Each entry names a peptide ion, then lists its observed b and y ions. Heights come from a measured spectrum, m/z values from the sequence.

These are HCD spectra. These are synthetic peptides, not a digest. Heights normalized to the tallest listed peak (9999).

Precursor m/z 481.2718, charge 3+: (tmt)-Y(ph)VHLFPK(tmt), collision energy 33
237.168 1200 y_2++ | 310.702 200 y_3++ | 355.167 9999 b_3++ | 376.276 1400 y_1 | 411.709 3000 b_4++ | 473.328 9198 y_2
485.243 1000 b_5++ | 572.268 400 b_2 | 620.397 1800 y_3 | 709.327 2199 b_3 | 733.481 300 y_4 | 822.411 300 b_4
969.480 100 b_5

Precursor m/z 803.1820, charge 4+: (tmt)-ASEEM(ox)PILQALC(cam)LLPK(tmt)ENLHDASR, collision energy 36
175.119 500 y_1 | 262.151 100 y_2 | 301.207 300 b_1 | 333.188 1700 y_3 | 388.239 400 b_2 | 448.215 400 y_4
465.923 200 y_10+++ | 517.282 1200 b_3 | 585.274 400 y_5 | 594.656 100 y_13+++ | 646.325 3200 b_4 | 649.854 100 y_9++
698.381 5400 y_10++ | 754.923 1800 y_11++ | 793.360 9999 b_5 | 806.456 100 y_19+++ | 811.465 1500 y_12++ | 891.480 3601 y_13++
941.444 300 y_8 | 948.022 3200 y_14++ | 983.541 3000 y_15++ | 1003.497 1600 b_7 | 1047.570 2600 y_16++ | 1104.112 3000 y_17++
1116.581 900 b_8 | 1160.654 200 y_18++ | 1209.180 400 y_19++ | 1244.639 200 b_9 | 1298.701 200 y_9 | 1315.677 100 b_10
1395.754 1899 y_10 | 1508.838 300 y_11 | 1621.922 100 y_12

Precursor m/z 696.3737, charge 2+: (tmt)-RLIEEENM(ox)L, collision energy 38
132.102 400 y_1 | 279.137 1000 y_2 | 371.245 1899 b_4++ | 386.271 900 b_1 | 435.766 2500 b_5++ | 499.355 400 b_2
500.287 3501 b_6++ | 557.309 9999 b_7++ | 612.439 700 b_3 | 630.826 1200 b_8++ | 741.482 1100 b_4 | 870.525 1100 b_5
999.567 1600 b_6 | 1113.610 2099 b_7

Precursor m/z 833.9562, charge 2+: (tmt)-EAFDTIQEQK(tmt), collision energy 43
359.213 7499 b_1 | 376.276 3501 y_1 | 430.250 4799 b_2 | 504.334 3000 y_2 | 577.318 1899 b_3 | 633.377 1700 y_3
692.345 9999 b_4 | 761.435 2300 y_4 | 793.393 4199 b_5 | 874.520 700 y_5 | 906.477 1999 b_6 | 975.567 1500 y_6
1034.536 1300 b_7 | 1163.578 400 b_8 | 1291.637 300 b_9

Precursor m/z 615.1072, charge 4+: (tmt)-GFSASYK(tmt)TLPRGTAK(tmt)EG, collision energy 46
287.192 7597 b_1 | 434.260 6298 b_2 | 521.292 9999 b_3 | 522.804 2400 y_8++ | 562.340 5497 y_3 | 579.346 2099 y_9++
592.329 8798 b_4 | 600.345 9198 b_7++ | 629.869 1999 y_10++ | 633.377 5097 y_4 | 650.869 8197 b_8++ | 675.390 800 y_15+++
679.361 8700 b_5 | 707.411 3701 b_9++ | 734.425 2300 y_5 | 791.446 5698 y_6 | 842.425 3401 b_6 | 1044.600 2099 y_8
1258.732 800 y_10

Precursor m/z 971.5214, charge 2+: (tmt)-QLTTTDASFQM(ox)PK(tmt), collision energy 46
358.229 9999 b_1 | 376.276 2600 y_1 | 471.313 4899 b_2 | 473.328 4799 y_2 | 572.361 2199 b_3 | 673.408 900 b_4
774.456 500 b_5 | 889.483 2500 b_6 | 960.520 900 b_7 | 1047.552 700 b_8

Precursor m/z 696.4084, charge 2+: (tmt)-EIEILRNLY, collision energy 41
182.081 500 y_1 | 295.165 300 y_2 | 359.213 3701 b_1 | 472.297 1999 b_2 | 492.308 2300 b_6++ | 549.329 1000 b_7++
565.309 600 y_4 | 601.339 9999 b_3 | 605.871 300 b_8++ | 678.393 700 y_5 | 714.424 7699 b_4 | 791.477 1999 y_6
827.508 2500 b_5 | 920.520 1300 y_7 | 1033.604 2400 y_8

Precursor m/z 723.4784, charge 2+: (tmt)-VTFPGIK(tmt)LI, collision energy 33
329.239 9999 b_1 | 430.286 6000 b_2 | 435.305 1000 y_6++ | 508.839 200 y_7++ | 577.355 8500 b_3 | 601.389 7699 b_7++
602.444 2700 y_3 | 657.931 8300 b_8++ | 674.407 200 b_4 | 715.528 600 y_4 | 731.429 800 b_5 | 772.549 900 y_5
844.513 1100 b_6 | 869.602 9999 y_6 | 1016.671 2300 y_7 | 1117.718 5097 y_8

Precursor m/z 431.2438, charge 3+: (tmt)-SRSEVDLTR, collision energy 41
175.119 5497 y_1 | 237.155 1600 b_2++ | 276.167 1300 y_2 | 280.671 400 b_3++ | 317.202 700 b_1 | 345.193 2199 b_4++
389.251 4799 y_3 | 394.727 600 b_5++ | 452.240 9999 b_6++ | 488.265 100 y_8++ | 504.278 3300 y_4 | 508.782 400 b_7++
559.306 400 b_8++ | 603.346 1500 y_5 | 689.378 200 b_4 | 732.389 600 y_6 | 819.421 1000 y_7 | 903.473 500 b_6

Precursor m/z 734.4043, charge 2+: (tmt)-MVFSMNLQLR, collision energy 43
175.119 9101 y_1 | 288.203 1500 y_2 | 361.211 9999 b_1 | 416.262 900 y_3 | 460.279 6699 b_2 | 529.346 1400 y_4
607.348 3701 b_3 | 643.389 800 y_5 | 694.380 6000 b_4 | 774.429 900 y_6 | 825.420 3200 b_5 | 861.461 1999 y_7
939.463 5400 b_6 | 1008.530 2400 y_8 | 1052.547 800 b_7 | 1107.598 1700 y_9 | 1180.606 500 b_8